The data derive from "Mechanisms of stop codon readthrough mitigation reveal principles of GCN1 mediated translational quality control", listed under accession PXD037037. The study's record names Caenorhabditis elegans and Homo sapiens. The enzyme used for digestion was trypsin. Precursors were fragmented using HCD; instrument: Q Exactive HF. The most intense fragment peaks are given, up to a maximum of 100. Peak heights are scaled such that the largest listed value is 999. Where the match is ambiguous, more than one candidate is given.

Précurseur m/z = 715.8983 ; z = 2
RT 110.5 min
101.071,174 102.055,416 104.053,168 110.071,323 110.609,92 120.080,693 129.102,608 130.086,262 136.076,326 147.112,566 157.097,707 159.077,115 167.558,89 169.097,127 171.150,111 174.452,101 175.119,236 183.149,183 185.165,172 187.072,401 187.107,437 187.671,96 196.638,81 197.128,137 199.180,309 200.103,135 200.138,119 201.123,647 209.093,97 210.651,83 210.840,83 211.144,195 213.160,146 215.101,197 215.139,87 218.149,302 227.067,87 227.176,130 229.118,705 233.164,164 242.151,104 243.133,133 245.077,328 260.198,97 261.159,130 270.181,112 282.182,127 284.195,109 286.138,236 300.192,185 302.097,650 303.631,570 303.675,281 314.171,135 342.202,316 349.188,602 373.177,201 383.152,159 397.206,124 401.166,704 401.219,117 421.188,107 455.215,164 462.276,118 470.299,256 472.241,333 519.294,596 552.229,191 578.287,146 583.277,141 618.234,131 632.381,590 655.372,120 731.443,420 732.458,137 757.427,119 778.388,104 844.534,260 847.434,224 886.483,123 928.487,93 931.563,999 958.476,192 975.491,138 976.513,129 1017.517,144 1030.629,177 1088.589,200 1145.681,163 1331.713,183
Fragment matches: 147.112 y1 | 218.149 y2 | 349.188 y3 | 462.276 y4 | 519.294 y5 | 632.381 y6 | 731.443 y7 | 844.534 y8 | 931.563 y9 | 1030.629 y10 | 1331.713 y13 | 157.097 b2 | 286.138 b3 | 401.166 b4 | 130.086 y1-NH3 | 200.138 y2-H2O | 201.123 y2-NH3 | 383.152 b4-H2O | 129.102 a2 | 270.181 VLG internal | 282.182 VSL-H2O internal | 284.195 LGI internal | 300.192 VSL internal | 302.097 GED internal | 102.055 imm. E | 104.053 imm. M
Ranked matches:
#1 VGEDVSLVLGIMAK	99%
Elemental formula: C63H111N15O20S; Calculated monoisotopic mass: 1429.7851 Da; Matched intensity: 45%; Bonds covered: 13 of 13; Organism: Homo sapiens; Precursor neutral mass: 1429.782 Da; Order not fixed by the main ion series: none